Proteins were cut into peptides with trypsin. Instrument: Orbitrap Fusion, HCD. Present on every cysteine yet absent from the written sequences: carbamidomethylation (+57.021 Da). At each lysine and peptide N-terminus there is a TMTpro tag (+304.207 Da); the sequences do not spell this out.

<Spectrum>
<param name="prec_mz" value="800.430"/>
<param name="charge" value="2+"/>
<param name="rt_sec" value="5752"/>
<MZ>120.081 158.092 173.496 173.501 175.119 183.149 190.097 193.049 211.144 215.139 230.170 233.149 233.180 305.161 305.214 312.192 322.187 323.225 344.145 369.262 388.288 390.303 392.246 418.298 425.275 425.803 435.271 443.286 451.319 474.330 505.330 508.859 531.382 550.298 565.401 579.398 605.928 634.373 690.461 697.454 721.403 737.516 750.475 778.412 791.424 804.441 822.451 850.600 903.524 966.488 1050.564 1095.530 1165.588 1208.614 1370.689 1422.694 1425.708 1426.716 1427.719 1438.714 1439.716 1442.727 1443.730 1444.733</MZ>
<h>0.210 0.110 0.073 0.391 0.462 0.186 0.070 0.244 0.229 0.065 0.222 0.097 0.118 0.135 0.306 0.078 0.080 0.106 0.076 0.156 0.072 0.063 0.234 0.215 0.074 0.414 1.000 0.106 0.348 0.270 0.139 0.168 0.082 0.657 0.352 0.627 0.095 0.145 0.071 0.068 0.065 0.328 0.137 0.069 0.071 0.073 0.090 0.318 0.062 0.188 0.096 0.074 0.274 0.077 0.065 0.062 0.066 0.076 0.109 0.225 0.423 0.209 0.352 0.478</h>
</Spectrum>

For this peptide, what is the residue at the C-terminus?
R, arginine.

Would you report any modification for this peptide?
Nope.

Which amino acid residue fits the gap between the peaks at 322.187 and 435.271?
Delta = 113.084; match: leucine or isoleucine (L/I) (residue mass 113.084).

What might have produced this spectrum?
SIESTLDDLFR (confidence 99%)

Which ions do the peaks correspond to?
{"120.081": "Imm-F", "158.092": "y1-NH3", "175.119": "y1", "305.161": "y2-NH3", "305.214": "cleaved tag", "322.187": "y2", "344.145": "int(LDD)", "392.246": "b1", "435.271": "y3", "505.330": "b2", "550.298": "y4", "634.373": "b3", "721.403": "b4", "778.412": "y6", "791.424": "precursor-H2O 2+", "804.441": "b5-H2O", "822.451": "b5", "966.488": "y8", "1050.564": "b7", "1095.530": "y9", "1165.588": "b8", "1208.614": "y10"}

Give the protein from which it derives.
Agrin (Agrn, P25304), residues 1061 to 1071.

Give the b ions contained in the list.
b1, b2, b3, b4, b5, b7 and b8.

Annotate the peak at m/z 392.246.
The annotation at m/z 392.246 is b1, which stands for the first residue (S), charge 1+.

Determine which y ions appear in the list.
y1, y2, y3, y4, y6, y8, y9 and y10.